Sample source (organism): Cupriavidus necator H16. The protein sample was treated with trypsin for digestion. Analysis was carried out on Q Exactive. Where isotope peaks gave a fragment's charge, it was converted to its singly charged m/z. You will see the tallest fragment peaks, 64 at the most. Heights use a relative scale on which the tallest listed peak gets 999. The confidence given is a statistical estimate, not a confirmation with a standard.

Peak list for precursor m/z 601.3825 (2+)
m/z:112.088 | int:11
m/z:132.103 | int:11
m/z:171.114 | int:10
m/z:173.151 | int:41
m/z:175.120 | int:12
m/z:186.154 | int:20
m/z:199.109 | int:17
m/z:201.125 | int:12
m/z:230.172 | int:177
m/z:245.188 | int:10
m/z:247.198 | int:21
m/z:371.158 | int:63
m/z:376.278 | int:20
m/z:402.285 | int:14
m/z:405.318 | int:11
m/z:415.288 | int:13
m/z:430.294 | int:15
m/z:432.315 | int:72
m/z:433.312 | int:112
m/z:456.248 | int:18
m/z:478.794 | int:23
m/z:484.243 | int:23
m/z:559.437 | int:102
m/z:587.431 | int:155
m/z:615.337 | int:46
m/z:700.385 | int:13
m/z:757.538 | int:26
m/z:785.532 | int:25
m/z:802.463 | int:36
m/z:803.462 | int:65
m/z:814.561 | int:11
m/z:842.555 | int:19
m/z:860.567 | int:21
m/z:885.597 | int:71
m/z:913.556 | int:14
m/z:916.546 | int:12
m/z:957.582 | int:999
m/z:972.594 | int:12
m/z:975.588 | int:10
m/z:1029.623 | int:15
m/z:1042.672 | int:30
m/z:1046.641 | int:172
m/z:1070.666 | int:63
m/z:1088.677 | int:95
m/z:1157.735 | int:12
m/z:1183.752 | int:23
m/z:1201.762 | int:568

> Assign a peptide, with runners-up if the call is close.
[TMT6plex]-K[TMT6plex]PTGDIL
How sure: good, 90%

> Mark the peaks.
ion	m/z
y1	132.103
internal PT-CO	171.114
internal PT	199.109
tag ion	230.172
y2	245.188
internal PTGD	371.158
internal PTGDI	484.243
a1	559.437
b1	587.431
y6	615.337
a3	757.538
b3	785.532
a4	814.561
b4	842.555
b5	957.582
a6	1042.672
b6	1070.666
parent	1201.762

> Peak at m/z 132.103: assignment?
m/z 132.103 is labelled y1, which refers to the last residue (L), charge 1+.

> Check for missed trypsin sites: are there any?
There are none.

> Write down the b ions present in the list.
b1, b3, b4, b5 and b6.